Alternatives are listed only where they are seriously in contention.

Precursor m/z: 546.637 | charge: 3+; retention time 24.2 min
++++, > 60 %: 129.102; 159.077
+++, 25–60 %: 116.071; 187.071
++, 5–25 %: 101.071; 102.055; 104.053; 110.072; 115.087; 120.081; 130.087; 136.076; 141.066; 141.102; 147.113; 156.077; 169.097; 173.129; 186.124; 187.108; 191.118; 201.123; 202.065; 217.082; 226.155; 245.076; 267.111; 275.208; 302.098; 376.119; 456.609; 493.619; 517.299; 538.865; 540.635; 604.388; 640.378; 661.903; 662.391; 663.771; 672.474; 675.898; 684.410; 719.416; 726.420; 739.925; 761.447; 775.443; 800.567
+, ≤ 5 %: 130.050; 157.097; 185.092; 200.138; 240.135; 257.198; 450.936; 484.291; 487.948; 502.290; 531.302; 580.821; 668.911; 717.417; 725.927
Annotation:
y1+: 147.113
y2+: 275.208
y6+: 672.474
y7+: 800.567
y9++: 538.865
y10++: 604.388
y11++: 668.911
y12++: 726.420
b2+: 187.071
b3+: 302.098
y1-H2O+: 129.102
y1-NH3+: 130.087
y2-H2O+: 257.198
y12-H2O++: 717.417
a2+: 159.077
precursor-H2O+++: 540.635
int. DEM: 376.119
imm E: 102.055
imm M: 104.053
imm Y: 136.076
Proposed peptide: DADEMYLKGKLVKK, confident
PTMs: none
Chemical formula: C73H124N18O22S
Monoisotopic mass: 1636.8858 Da
Explained intensity: 48%
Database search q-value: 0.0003
Order not shown by the fragments: D1-A2, Y6-L7, G9-V12

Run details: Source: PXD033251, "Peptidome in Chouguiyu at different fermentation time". Species of origin: Siniperca chuatsi. Conditions of this sample: material: fermented fish (Chouguiyu); treatment: spontaneous fermentation; time: 8 days fermentation; extract: peptide extract (0.01 M HCl, ethanol deproteinised). Protease treatment was omitted before the peptides were measured. MS2 spectra: HCD, acquired on Q Exactive HF.